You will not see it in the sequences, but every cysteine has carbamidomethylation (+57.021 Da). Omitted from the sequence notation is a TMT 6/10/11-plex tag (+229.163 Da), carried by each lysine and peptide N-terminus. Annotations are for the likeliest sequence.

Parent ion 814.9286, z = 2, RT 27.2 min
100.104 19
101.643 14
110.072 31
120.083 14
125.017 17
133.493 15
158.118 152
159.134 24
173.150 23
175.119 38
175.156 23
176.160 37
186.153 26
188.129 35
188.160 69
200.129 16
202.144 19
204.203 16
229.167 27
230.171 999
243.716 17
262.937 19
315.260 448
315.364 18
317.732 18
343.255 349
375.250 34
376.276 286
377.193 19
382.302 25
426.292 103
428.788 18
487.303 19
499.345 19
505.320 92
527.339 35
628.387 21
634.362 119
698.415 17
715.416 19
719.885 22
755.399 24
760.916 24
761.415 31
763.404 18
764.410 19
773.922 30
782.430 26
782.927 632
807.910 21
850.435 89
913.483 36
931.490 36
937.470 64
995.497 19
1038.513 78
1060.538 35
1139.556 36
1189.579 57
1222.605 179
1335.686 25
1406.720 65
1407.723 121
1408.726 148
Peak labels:
mz,ion
376.276,y1
505.320,y2
634.362,y3
763.404,y4
850.435,y5
937.470,y6
1038.513,y7
1139.556,y8
343.255,b1
995.497,b7
487.303,y2-H2O
1222.605,y9-CH4SO
426.292,b2-CH4SO
527.339,b3-CH4SO
628.387,b4-CH4SO
715.416,b5-CH4SO
761.415,b5-H2O
931.490,b7-CH4SO
1060.538,b8-CH4SO
1189.579,b9-CH4SO
315.260,a1
782.927,p-CH4SO(2+)
230.171,intact tag
Candidates:
1. IM(+15.99)TTSSEEEK	near certain
Formula: C62[13C]8H119N13[15N]2O26S
Calculated mass: 1627.8380 Da
Mass error: +2.8 ppm
Backbone bonds with an ion: 9 of 9
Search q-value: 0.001
Organism: Mus musculus
Measured neutral mass: 1627.843 Da
Stretches of unproven order: none

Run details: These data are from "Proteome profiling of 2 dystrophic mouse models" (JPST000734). Source species: Mus musculus. Conditions of this sample: strain: C57BL/6 background; material: tibialis anterior muscle; health: mixed: healthy and Duchenne muscular dystrophy models; time: 16 weeks of age; multiplexed genotypes: wild type, mdx, mdx52 (3 mice each); fraction: IEF fraction 40. Protein cleavage by trypsin. Which instrument and fragmentation? Q Exactive and HCD.